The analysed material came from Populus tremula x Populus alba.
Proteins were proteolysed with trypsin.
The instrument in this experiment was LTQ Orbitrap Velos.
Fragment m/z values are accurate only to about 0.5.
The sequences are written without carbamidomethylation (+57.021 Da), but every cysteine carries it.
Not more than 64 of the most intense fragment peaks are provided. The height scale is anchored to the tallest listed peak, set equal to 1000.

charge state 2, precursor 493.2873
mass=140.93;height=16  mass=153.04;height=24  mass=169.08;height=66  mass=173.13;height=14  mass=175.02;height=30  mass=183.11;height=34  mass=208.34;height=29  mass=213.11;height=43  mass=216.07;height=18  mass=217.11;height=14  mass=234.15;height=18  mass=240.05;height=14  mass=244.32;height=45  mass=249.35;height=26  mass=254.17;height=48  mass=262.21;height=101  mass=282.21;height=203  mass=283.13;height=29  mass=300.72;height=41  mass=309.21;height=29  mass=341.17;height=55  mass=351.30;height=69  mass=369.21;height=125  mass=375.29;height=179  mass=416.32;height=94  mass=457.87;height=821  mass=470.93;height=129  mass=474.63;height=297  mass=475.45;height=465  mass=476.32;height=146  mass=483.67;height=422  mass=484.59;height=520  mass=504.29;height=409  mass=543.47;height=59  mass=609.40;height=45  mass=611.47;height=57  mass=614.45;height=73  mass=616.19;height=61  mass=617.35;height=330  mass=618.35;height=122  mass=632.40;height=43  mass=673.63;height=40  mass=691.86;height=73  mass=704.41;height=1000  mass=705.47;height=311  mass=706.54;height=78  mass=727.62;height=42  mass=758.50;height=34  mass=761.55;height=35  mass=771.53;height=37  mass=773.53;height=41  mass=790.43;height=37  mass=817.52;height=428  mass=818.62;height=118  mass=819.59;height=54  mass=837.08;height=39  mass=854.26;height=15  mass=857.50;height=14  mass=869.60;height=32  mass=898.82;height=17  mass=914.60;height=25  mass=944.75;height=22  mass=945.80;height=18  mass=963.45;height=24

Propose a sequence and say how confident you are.
APISIELSR
Assignment confidence: 99%

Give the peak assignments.
704.41 y6, 457.87 y8^2, 484.59 prec-18^2, 817.52 y7, 504.29 y4, 617.35 y5, 705.47 y6+i, 282.21 b3, 375.29 y3, 369.21 b4, 618.35 y5+i, 818.62 y7+i, 262.21 y2, 351.30 b4-18, 169.08 b2, 611.47 b6, 254.17 a3, 175.02 y1, 309.21 y5^2, 914.60 y8

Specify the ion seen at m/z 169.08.
The signal at m/z 169.08 is annotated b2: the first 2 residues (AP), charge 1+.

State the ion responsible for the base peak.
Peak at m/z 704.41, assigned y6: the last 6 residues (SIELSR), charge 1+.